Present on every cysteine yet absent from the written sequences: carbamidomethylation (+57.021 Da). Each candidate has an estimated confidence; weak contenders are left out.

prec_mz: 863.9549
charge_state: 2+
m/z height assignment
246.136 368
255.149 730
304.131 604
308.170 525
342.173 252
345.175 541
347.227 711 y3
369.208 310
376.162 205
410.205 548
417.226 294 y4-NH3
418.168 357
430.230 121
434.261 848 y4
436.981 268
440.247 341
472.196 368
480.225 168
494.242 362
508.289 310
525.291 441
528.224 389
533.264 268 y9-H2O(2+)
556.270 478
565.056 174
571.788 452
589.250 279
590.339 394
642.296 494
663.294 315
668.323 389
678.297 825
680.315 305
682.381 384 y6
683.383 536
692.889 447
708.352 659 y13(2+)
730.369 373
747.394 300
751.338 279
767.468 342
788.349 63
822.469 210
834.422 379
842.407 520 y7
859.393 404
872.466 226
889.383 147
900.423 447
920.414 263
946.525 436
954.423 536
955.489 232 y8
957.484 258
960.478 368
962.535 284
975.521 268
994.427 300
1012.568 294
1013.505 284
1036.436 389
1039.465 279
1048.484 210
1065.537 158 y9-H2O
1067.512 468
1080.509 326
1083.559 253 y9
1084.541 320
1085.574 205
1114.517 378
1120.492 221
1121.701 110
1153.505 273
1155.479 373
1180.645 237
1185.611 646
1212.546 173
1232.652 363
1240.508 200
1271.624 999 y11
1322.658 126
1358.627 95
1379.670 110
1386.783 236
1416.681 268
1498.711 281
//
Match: VVIGSSTQLCTFSSIK
Posterior probability: 0.99
Other contenders: none in contention
Modified residues: only the fixed ones
Precursor error: -1.1 ppm
Organism: Mus musculus
Order not shown by the fragments: V1-I3, G4-S5, S6-T7, T11-F12, S14-K16

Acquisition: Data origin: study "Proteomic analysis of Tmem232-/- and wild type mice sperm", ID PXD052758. The material is from Mus musculus. Experimental condition: material: sperm from caudal epididymis; time: 8 weeks old; multiplexed genotypes: Tmem232 knockout and wild type. Proteolysis was carried out with trypsin. Instrument used: timsTOF Pro. Multiply charged fragments may be listed at their singly charged m/z, since the data were charge-deconvoluted.